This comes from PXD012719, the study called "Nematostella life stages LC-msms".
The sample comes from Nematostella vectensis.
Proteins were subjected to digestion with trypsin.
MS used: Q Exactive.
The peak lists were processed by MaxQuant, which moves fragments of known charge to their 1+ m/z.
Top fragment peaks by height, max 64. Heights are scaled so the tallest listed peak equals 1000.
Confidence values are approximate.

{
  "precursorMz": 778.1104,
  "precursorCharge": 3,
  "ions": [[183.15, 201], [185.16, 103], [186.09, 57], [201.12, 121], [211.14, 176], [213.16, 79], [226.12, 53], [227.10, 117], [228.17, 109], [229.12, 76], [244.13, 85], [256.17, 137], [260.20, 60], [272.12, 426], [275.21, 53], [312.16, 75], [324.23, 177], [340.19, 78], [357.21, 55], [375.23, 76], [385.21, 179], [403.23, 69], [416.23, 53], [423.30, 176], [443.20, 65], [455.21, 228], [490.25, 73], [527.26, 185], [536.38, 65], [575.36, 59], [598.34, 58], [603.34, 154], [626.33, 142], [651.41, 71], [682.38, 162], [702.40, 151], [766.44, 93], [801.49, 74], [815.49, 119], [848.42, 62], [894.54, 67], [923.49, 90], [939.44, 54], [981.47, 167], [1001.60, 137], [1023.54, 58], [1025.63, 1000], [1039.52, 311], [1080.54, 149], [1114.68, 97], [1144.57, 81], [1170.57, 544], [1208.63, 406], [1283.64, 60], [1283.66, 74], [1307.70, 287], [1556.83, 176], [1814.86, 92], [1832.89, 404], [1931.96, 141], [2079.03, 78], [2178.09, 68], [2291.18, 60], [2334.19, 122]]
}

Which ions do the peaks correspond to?
260.20 [y2+ +KI]; 375.23 [y3+ +D]; 490.25 [y4+ +D]; 603.34 [y5+ +I]; 702.40 [y6+ +V]; 815.49 [y7+ +L]; 1025.63 [y9+ +PL]; 228.17 [b2+ +VK]; 682.38 [b6+]; 1023.54 [b9+ +PPF]; 1208.63 [b11+ +GQ]; 1307.70 [b12+ +V]; 357.21 [y3-H2O+]; 211.14 [b2-NH3+]; 324.23 [int. PLL]; 340.19 [int. PEL]; 423.30 [int. VPLL]; 455.21 [int. PELD]; 527.26 [int. PPFGQ]; 536.38 [int. PLLVI]; 626.33 [int. PPFGQV]; 651.41 [int. PLLVID]

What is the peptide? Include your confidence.
VKPELDPPFGQVPLLVIDDKI
Probability: 99%

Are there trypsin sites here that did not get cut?
Count: 1. Location: after K20.

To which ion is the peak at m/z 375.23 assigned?
Assignment for m/z 375.23: y3+, i.e. the last 3 residues (DKI), charge 1+.